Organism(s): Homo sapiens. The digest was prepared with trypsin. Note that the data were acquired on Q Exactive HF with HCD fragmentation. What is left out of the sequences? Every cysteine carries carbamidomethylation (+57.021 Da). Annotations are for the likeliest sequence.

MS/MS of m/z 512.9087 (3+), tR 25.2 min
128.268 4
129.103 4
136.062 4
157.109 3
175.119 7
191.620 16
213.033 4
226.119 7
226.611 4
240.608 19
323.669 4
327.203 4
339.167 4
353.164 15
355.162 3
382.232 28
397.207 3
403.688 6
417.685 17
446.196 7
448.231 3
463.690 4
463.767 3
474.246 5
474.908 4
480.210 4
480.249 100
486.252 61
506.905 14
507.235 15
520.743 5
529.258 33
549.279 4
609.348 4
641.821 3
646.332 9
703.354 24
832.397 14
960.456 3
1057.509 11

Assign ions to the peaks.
[(175.12, "y1"), (448.23, "y3"), (549.28, "y4"), (646.33, "y5"), (323.67, "y5++"), (703.35, "y6"), (832.40, "y7"), (960.46, "y8"), (1057.51, "y9"), (529.26, "y9++"), (157.11, "b2++"), (480.21, "b3"), (240.61, "b3++"), (353.16, "b5++"), (417.69, "b6++"), (446.20, "b7++"), (520.74, "y9-NH3++"), (641.82, "y11-H3PO4++"), (382.23, "b3-H3PO4"), (191.62, "b3-H3PO4++"), (397.21, "b7-H3PO4++"), (480.25, "prec-H3PO4+++"), (506.91, "prec-H2O+++"), (507.24, "prec-NH3+++"), (226.12, "int(PQ)"), (355.16, "int(PQE)")]

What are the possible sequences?
RRS(ph)PQEGPTWSR (99%)

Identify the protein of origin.
Centrosomal protein of 170 kDa protein B (CEP170B, Q9Y4F5), residues 770 to 781.

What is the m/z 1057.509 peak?
m/z 1057.509 = y9; the last 9 residues (PQEGPTWSR), charge 1+.